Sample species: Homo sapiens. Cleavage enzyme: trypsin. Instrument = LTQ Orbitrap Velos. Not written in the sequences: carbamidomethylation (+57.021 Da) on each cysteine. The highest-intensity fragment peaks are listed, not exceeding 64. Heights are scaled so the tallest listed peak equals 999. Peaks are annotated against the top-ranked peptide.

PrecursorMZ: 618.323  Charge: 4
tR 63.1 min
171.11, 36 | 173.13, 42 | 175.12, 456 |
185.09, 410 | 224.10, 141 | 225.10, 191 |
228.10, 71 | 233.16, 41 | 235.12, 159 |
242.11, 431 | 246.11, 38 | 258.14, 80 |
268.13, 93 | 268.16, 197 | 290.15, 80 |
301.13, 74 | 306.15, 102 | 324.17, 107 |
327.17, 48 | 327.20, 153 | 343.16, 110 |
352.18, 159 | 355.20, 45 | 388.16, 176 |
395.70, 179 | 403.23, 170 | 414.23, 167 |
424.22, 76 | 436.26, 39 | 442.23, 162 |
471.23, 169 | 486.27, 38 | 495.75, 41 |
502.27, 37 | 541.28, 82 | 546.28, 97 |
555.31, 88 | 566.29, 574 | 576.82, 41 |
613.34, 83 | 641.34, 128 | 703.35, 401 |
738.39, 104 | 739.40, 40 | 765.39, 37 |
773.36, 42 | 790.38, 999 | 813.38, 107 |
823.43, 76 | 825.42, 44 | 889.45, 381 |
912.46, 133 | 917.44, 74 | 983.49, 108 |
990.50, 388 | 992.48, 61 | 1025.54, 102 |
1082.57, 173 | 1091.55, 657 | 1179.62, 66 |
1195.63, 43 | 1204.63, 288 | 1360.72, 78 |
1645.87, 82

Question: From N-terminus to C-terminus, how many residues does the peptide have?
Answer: Number of residues: 23.

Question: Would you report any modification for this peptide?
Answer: No, there is none to report.

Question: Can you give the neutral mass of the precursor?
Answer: That works out to 2469.263 Da: (m/z − 1.00728) × 4.

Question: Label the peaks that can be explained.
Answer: GL internal = 171.11, y1 = 175.12, b2 = 185.09, b3-18 = 224.10, SH internal = 225.10, STG-18 internal = 228.10, y5^3 = 235.12, b3 = 242.11, STG internal = 246.11, TGV internal = 258.14, PGL internal = 268.16, y2 = 290.15, HY internal = 301.13, SVH-18 internal = 306.15, SVH internal = 324.17, a4 = 327.20, PSTG internal = 343.16, y5^2 = 352.18, b4 = 355.20, SHY internal = 388.16, y6^2 = 395.70, y3 = 403.23, PSTGV internal = 442.23, FSVH internal = 471.23, y8^2 = 495.75, b5 = 502.27, y9^2 = 546.28, PSTGVI internal = 555.31, y4 = 566.29, y5 = 703.35, y6-17 = 773.36, y6 = 790.38, y15^2 = 823.43, b8 = 825.42, y7 = 889.45, y8 = 990.50, y9 = 1091.55, y10 = 1204.63, y12 = 1360.72, y15 = 1645.87

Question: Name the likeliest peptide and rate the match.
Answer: SPGLFSVHPSTGVITTVSHYLDR
Confidence: high, 99%

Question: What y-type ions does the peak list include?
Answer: y1, y2, y3, y4, y5, y6, y7, y8, y9, y10, y12 and y15.

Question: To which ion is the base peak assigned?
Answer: The peak at m/z 790.38 comes from y6, that is, the last 6 residues (SHYLDR), charge 1+.